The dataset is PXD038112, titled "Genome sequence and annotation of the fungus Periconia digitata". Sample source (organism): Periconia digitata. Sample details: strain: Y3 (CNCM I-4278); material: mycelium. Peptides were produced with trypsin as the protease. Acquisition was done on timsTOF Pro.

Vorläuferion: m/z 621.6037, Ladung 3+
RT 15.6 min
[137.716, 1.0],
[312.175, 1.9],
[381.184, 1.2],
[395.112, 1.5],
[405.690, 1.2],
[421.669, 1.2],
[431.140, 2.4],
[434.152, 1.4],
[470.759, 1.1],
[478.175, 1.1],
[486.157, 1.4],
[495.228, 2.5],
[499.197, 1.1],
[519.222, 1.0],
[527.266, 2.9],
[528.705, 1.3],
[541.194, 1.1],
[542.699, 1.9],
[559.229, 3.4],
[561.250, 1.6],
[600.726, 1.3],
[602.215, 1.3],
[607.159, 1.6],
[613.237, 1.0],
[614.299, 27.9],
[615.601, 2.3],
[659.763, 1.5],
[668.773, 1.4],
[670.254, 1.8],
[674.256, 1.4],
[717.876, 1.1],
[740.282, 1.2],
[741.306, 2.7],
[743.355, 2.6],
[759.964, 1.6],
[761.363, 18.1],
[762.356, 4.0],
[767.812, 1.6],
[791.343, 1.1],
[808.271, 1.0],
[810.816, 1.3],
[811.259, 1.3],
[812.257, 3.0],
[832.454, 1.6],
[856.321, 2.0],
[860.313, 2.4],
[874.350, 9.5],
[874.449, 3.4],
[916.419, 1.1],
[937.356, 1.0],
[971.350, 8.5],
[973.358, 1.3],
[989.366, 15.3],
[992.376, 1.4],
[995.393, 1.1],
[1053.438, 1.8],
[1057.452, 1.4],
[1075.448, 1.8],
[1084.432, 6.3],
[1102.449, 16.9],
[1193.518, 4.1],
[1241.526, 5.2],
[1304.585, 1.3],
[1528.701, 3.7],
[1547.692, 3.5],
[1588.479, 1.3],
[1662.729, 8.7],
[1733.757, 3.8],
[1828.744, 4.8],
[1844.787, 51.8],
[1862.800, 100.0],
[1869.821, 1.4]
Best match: EADDKEADDLFSSQHR
Certainty: 99%
Modifications: none
Molecular formula: C76H115N23O32
Monoisotopic mass: 1861.8078 Da
Cleavages seen: 11 of 15
Protein: Uncharacterized protein (PDIGIT_LOCUS6694, A0A9W4UCF4)
Species: Periconia digitata
Matched peaks:
y2	312.18
y6++	381.18
b4	431.14
y4	527.27
b5	559.23
y5	614.30
p-H2O+++	615.60
b12-H2O++	659.76
b12++	668.77
b7-H2O	741.31
y6-H2O	743.36
y6	761.36
b14-NH3++	767.81
b8-H2O	856.32
b8	874.35
y7	874.45
b9-H2O	971.35
b9	989.37
b10-H2O	1084.43
b10	1102.45
y11	1304.59
y13	1547.69
y14	1662.73
y15	1733.76
p	1862.80